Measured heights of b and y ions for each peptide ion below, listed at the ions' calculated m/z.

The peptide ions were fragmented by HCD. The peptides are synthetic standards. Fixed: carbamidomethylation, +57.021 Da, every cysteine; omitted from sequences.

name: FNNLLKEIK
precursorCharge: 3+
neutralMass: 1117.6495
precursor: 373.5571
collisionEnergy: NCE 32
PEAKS
- [260.197, 100] [y2]
- [147.113, 99] [y1]
- [630.419, 77] [y5]
- [517.334, 68] [y4]
- [262.119, 45] [b2]
- [389.239, 44] [y3]
- [743.503, 34] [y6]
- [376.162, 27] [b3]
- [429.276, 18] [y7²⁺]
- [486.298, 13] [y8²⁺]
- [315.713, 9] [y5²⁺]
- [857.545, 8] [y7]
- [259.171, 5] [y4²⁺]
- [489.246, 5] [b4]
//

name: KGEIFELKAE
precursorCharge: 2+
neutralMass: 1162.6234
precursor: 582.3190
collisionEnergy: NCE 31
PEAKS
- [817.445, 100] [b7]
- [508.792, 71] [b9²⁺]
- [219.098, 67] [y2]
- [704.361, 49] [b6]
- [347.193, 43] [y3]
- [945.540, 39] [b8]
- [1035.536, 29] [y9]
- [428.250, 27] [b4]
- [736.388, 27] [y6]
- [460.277, 22] [y4]
- [148.060, 18] [y1]
- [315.166, 18] [b3]
- [589.319, 18] [y5]
- [575.319, 16] [b5]
- [186.124, 12] [b2]
- [849.472, 10] [y7]
- [473.274, 8] [b8²⁺]
- [978.514, 8] [y8]
//

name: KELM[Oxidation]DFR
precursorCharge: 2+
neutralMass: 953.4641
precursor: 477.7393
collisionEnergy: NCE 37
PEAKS
- [322.187, 100] [y2]
- [175.119, 25] [y1]
- [697.334, 19] [y5]
- [826.376, 16] [y6]
- [437.214, 14] [y3]
- [584.250, 9] [y4]
- [258.145, 5] [b2]
- [371.229, 4] [b3]
- [349.171, 1] [y5²⁺]
//

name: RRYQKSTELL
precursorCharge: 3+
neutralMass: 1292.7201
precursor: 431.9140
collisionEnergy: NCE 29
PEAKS
- [525.278, 100] [b8²⁺]
- [581.820, 68] [b9²⁺]
- [132.102, 21] [y1]
- [245.186, 7] [y2]
- [460.757, 4] [b7²⁺]
//

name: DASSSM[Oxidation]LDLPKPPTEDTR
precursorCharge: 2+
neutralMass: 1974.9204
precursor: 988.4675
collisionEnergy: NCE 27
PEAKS
- [815.389, 100] [y7]
- [276.167, 72] [y2]
- [1040.537, 59] [y9]
- [823.314, 31] [b8]
- [930.954, 31] [y17²⁺]
- [936.398, 28] [b9]
- [1153.621, 28] [y10]
- [1700.768, 10] [b16]
- [718.337, 8] [y6]
- [895.435, 8] [y16²⁺]
- [943.484, 8] [y8]
- [1268.648, 8] [y11]
- [708.287, 5] [b7]
- [808.403, 5] [y14²⁺]
- [851.919, 5] [y15²⁺]
- [1161.546, 5] [b11]
- [175.119, 3] [y1]
- [391.194, 3] [y3]
//

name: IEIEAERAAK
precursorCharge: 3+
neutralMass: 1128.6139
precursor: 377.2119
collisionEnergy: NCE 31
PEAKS
- [774.410, 100] [y7]
- [645.368, 89] [y6]
- [243.134, 38] [b2]
- [147.113, 17] [y1]
- [574.331, 17] [y5]
- [387.709, 13] [y7²⁺]
- [445.288, 13] [y4]
- [444.251, 12] [y8²⁺]
- [323.188, 8] [y6²⁺]
- [218.150, 6] [y2]
- [289.187, 4] [y3]
- [508.772, 3] [y9²⁺]
- [887.495, 2] [y8]
//

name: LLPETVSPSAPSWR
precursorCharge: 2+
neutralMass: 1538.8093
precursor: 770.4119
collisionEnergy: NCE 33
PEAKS
- [800.405, 100] [y7]
- [887.437, 97] [y8]
- [1087.553, 39] [y10]
- [657.328, 28] [y12²⁺]
- [986.505, 26] [y9]
- [1313.648, 21] [y12]
- [545.283, 19] [y4]
- [1216.596, 11] [y11]
- [175.119, 7] [y1]
- [227.175, 7] [b2]
- [616.320, 7] [y5]
- [703.352, 7] [y6]
- [400.706, 5] [y7²⁺]
- [444.222, 3] [y8²⁺]
- [361.198, 1] [y2]
- [448.230, 1] [y3]
- [713.870, 1] [y13²⁺]
//

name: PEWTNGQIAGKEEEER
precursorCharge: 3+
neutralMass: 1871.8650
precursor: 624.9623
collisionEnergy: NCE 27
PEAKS
- [823.892, 100] [y14²⁺]
- [227.103, 52] [b2]
- [730.852, 40] [y13²⁺]
- [888.413, 36] [y15²⁺]
- [947.443, 24] [y8]
- [680.329, 20] [y12²⁺]
- [876.406, 20] [y7]
- [175.119, 12] [y1]
- [623.307, 12] [y11²⁺]
- [691.289, 12] [y5]
- [413.182, 8] [b3]
- [438.707, 8] [y7²⁺]
- [474.225, 8] [y8²⁺]
- [813.353, 8] [b7]
- [1060.527, 8] [y9]
- [304.162, 4] [y2]
- [530.767, 4] [y9²⁺]
- [562.247, 4] [y4]
//

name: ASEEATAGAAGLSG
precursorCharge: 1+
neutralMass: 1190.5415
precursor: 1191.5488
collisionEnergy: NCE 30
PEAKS
- [788.342, 100] [b9]
- [717.305, 84] [b8]
- [417.162, 71] [b4]
- [488.199, 63] [b5]
- [916.401, 46] [b11]
- [660.284, 39] [b7]
- [589.246, 34] [b6]
- [859.379, 25] [b10]
- [288.119, 20] [b3]
- [603.310, 18] [y8]
- [404.214, 16] [y5]
- [159.076, 11] [b2]
//